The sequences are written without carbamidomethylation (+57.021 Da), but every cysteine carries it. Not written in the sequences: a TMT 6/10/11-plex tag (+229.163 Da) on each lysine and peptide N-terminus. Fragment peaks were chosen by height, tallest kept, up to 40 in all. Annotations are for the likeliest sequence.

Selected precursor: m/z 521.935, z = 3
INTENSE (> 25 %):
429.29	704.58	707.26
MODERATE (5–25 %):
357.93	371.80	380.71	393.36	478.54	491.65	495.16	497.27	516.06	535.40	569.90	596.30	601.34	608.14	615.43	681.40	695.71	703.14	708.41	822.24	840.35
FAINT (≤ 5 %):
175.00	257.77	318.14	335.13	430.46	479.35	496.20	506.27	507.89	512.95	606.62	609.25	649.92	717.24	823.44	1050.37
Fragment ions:
175.00,y1 +R
335.13,y2 +C
495.16,y3 +C
608.14,y4 +L
707.26,y5 +V
822.24,y6 +D
1050.37,y8 +VE
257.77,b2^2 +QR
371.80,b4^2 +VE
429.29,b5^2 +D
478.54,b6^2 +V
535.40,b7^2 +L
615.43,b8^2 +C
695.71,b9^2 +C
497.27,b2-NH3
596.30,b3-NH3
840.35,b5-NH3
516.06,parent-H2O^3
609.25,y4 M+1
708.41,y5 M+1
823.44,y6 M+1
Suggested sequence: QRVEDVLCCR (99%)
Molecular formula: C60[13C]4H111N20[15N]O20S2; Monoisotopic mass: 1562.7860 Da; Intensity explained: 68%; Backbone bonds with an ion: 7 of 9; Protein: DNA helicase (PAPYR_5678, A0ABQ8ULA4); Location: 1301-1310; Neutral mass: 1562.783 Da; Order not shown by the fragments: Q1-R2, V3-E4

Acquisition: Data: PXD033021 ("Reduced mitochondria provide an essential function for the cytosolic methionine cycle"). Source organism: Paratrimastix pyriformis. Experimental condition: material: cells; tmt channels: differential centrifugation subcellular fractions (LOPIT). Digestion was done with trypsin. Spectra were recorded on Orbitrap Fusion using CID fragmentation. Low-resolution MS/MS; allow 0.5 m/z on fragment masses.